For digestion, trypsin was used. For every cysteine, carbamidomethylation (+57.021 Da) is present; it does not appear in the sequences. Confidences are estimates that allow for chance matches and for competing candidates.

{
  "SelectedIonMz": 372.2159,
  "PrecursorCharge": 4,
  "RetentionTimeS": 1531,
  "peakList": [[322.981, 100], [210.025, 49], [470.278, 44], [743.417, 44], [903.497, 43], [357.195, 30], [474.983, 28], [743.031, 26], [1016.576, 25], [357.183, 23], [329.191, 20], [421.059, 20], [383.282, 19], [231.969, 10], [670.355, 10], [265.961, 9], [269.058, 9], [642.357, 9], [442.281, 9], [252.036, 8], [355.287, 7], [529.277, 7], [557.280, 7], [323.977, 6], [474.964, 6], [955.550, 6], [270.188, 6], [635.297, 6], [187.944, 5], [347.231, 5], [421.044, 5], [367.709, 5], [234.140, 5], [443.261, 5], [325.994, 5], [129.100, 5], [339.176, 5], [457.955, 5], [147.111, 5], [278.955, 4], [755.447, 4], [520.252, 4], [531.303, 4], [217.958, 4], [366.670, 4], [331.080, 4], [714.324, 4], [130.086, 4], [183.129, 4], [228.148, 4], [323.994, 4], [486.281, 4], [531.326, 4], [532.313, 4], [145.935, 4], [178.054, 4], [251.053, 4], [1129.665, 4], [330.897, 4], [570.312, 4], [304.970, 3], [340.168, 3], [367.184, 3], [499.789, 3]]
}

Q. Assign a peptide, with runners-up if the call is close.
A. RAEIITRDPSLSK
Estimated confidence: 99%
Could also be: none close

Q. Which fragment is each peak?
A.
130.086	y1-NH3+
147.111	y1+
228.148	b2+
234.140	y2+
329.191	a3+
339.176	b3-H2O+
340.168	b3-NH3+
347.231	y3+
357.183	b3+
367.709	p-H2O++++
442.281	a4+
470.278	b4+
499.789	y9-H2O++
570.312	b10++
903.497	y8+
955.550	b8+
1016.576	y9+
1129.665	y10+

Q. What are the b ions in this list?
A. b2, b3, b4, b8 and b10.

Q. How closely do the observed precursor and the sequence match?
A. The m/z calculates to 372.2150, so the error is +2.3 ppm.

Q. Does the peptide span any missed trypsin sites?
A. 2; cleavage was missed after R1 and R7.

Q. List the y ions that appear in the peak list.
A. y1, y2, y3, y8, y9 and y10.